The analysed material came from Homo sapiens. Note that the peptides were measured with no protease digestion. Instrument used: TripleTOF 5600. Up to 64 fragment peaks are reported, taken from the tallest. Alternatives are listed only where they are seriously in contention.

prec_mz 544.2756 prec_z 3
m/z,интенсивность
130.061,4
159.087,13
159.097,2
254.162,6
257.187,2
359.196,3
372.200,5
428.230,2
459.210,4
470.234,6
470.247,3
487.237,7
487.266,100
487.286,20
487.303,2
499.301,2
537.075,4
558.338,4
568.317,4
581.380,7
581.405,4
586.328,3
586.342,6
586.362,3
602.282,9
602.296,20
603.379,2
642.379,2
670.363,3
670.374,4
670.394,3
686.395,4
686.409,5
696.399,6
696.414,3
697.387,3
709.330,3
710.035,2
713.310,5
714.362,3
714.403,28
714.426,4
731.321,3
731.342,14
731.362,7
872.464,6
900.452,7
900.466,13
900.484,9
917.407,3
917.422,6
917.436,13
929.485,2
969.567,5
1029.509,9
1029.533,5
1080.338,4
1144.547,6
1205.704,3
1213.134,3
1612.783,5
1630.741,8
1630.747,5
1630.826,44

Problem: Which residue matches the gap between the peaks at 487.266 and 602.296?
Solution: The residue matching the gap of 115.030 is aspartate (D), residue mass 115.027.

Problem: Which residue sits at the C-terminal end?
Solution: Glutamine, written Q.

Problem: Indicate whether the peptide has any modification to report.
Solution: No, none.

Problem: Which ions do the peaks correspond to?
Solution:
487.266 → y4
714.403 → b6
602.296 → y5
731.342 → y6
900.466 → b7
1029.509 → b8
1144.547 → b9
696.399 → b6-H2O
872.464 → a7
254.162 → int PR
470.234 → y4-NH3
372.200 → b3
713.310 → y6-H2O
558.338 → a5
686.395 → a6
459.210 → y7++
568.317 → b5-H2O
697.387 → b6-NH3
586.328 → b5
917.407 → y7
499.301 → int RITQ

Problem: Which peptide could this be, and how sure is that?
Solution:
* NTRITQWEDPRSQ - 99%